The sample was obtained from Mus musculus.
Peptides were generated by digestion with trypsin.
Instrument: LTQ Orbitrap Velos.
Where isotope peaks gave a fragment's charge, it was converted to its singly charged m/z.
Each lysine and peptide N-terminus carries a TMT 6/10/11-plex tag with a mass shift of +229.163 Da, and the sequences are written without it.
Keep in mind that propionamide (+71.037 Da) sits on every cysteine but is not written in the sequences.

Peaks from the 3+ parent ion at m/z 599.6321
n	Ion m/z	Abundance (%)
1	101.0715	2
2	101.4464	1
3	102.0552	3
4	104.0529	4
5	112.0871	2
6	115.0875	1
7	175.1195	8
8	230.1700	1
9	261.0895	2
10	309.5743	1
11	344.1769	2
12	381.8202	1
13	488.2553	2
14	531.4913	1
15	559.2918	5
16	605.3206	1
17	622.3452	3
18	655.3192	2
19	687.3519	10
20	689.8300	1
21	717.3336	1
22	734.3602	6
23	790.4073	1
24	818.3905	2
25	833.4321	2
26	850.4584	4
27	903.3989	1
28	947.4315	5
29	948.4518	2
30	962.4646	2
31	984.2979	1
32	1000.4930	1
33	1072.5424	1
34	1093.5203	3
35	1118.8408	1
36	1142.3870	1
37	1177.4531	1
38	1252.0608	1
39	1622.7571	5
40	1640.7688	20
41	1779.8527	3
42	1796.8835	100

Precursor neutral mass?
Taking the proton mass 1.00728 off the m/z and then multiplying by 3 gives 1795.874 Da.

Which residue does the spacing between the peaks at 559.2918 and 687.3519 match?
The peaks are 128.0601 apart, matching glutamine (Q) with residue mass 128.0586.

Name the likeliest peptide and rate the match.
1. EEAQMEVEQYRR - secure, 99%

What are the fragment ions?
- y1, 175.1195
- y4, 622.3452
- y6, 850.4584
- y10 2+, 655.3192
- b2, 488.2553
- b3, 559.2918
- b4, 687.3519
- b5, 818.3905
- b6, 947.4315
- b11, 1622.7571
- y4-NH3, 605.3206
- y5-NH3, 734.3602
- y6-NH3, 833.4321
- y7-NH3, 962.4646
- y8-NH3, 1093.5203
- precursor, 1796.8835
- imm(Q), 101.0715
- imm(E), 102.0552
- imm(M), 104.0529
- imm(R-NH3), 112.0871
- whole tag, 230.1700

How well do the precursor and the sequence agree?
We calculate m/z 599.6315, so the error is +1.0 ppm.